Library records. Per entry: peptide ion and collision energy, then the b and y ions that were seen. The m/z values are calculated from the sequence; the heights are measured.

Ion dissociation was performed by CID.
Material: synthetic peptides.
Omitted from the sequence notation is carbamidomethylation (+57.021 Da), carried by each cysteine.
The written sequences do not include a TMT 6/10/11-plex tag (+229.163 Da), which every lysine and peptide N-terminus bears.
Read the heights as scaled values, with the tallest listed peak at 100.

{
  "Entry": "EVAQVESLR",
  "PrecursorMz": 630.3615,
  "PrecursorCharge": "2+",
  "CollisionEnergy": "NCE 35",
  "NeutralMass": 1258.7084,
  "mz_array": [288.203,302.177,359.213,366.206,375.235,401.725,451.259,458.281,504.278,529.318,603.346,657.377,731.405,756.445,802.442,885.488,901.510,972.520,1085.604],
  "intensity_array": [12.0,2.0,63.0,2.0,65.0,3.0,3.0,46.0,10.0,41.0,24.0,84.0,16.0,53.0,60.0,100.0,77.0,69.0,59.0],
  "ann": ["y(2)","y(5)²⁺","b(1)","y(6)²⁺","y(3)","y(7)²⁺","y(8)²⁺","b(2)","y(4)","b(3)","y(5)","b(4)","y(6)","b(5)","y(7)","b(6)","y(8)","b(7)","b(8)"]
}

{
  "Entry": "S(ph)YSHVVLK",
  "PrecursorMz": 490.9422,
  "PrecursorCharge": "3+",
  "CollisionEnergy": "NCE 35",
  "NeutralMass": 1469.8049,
  "mz_array": [344.252,376.276,392.665,397.169,412.781,442.199,456.297,537.829,548.276,588.428,687.497,784.323,824.556],
  "intensity_array": [11.0,100.0,75.0,3.0,1.0,75.0,2.0,2.0,8.0,44.0,13.0,6.0,2.0],
  "ann": ["y(4)²⁺","y(1)","b(4)²⁺","b(1)","y(5)²⁺","b(5)²⁺","y(6)²⁺","y(7)²⁺","b(7)²⁺","y(3)","y(4)","b(4)","y(5)"]
}

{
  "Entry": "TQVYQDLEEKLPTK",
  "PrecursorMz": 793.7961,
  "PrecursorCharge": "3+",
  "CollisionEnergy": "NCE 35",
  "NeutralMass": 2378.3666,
  "mz_array": [287.692,331.218,376.276,459.276,477.323,522.863,558.345,574.376,587.384,651.905,687.460,708.447,721.408,765.961,829.990,846.964,849.467,903.506,911.522,961.056,964.494,1002.556,1025.085,1044.718,1077.578,1173.761,1206.620,1302.803,1335.663,1530.914,1806.005],
  "intensity_array": [1.0,4.0,15.0,11.0,5.0,34.0,12.0,90.0,32.0,11.0,21.0,83.0,9.0,20.0,4.0,70.0,5.0,100.0,25.0,11.0,57.0,7.0,19.0,5.0,5.0,3.0,12.0,2.0,10.0,1.0,2.0],
  "ann": ["y(3)²⁺","b(1)","y(1)","b(2)","y(2)","y(5)²⁺","b(3)","y(3)","y(6)²⁺","y(7)²⁺","y(4)","y(8)²⁺","b(4)","y(9)²⁺","y(10)²⁺","b(10)²⁺","b(5)","b(11)²⁺","y(11)²⁺","y(12)²⁺","b(6)","b(13)²⁺","y(13)²⁺","y(5)","b(7)","y(6)","b(8)","y(7)","b(9)","y(9)","b(11)"]
}